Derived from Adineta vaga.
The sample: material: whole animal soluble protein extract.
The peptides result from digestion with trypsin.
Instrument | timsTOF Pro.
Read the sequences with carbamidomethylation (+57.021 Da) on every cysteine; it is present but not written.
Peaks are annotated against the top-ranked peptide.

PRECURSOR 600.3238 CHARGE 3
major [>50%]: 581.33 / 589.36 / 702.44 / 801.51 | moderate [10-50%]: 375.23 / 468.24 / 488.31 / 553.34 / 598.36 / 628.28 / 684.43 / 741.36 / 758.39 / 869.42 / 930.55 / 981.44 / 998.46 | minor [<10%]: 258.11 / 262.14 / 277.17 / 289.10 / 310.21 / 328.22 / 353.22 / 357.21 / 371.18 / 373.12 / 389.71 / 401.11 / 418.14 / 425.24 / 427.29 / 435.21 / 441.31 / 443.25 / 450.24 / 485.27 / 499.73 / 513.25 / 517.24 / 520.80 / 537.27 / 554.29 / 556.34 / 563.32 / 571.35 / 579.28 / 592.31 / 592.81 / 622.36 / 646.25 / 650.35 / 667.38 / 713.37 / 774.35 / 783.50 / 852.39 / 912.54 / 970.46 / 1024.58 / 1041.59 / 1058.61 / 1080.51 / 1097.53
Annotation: y2 (262.14), y3 (375.23), y4 (488.31), y5 (589.36), y6 (702.44), y7 (801.51), y8 (930.55), y9 (1058.61), b3 (353.22), b4 (468.24), b5 (581.33), b6 (741.36), b6++ (371.18), b7 (869.42), b7++ (435.21), b8 (998.46), b8++ (499.73), b9 (1097.53), y3-H2O (357.21), y5-H2O (571.35), y6-H2O (684.43), y7-H2O (783.50), y8-H2O (912.54), y9-NH3 (1041.59), y9-H2O++ (520.80), b4-H2O (450.24), b5-H2O (563.32), b7-NH3 (852.39), b8-NH3 (981.44), b9-NH3 (1080.51), a5 (553.34), a6 (713.37), a8 (970.46), QE internal (258.11), CQ internal (289.10), LTL-H2O internal (310.21), LTL internal (328.22), CQE internal (418.14), VLTL internal (427.29), LTLL internal (441.31), EVLT internal (443.25), KDIC internal (517.24)
Proposed sequence: [Glu->pyro-Glu]-ELKDICQEVLTLLDK
Match confidence: 0.65
Measured neutral mass: 1797.950 Da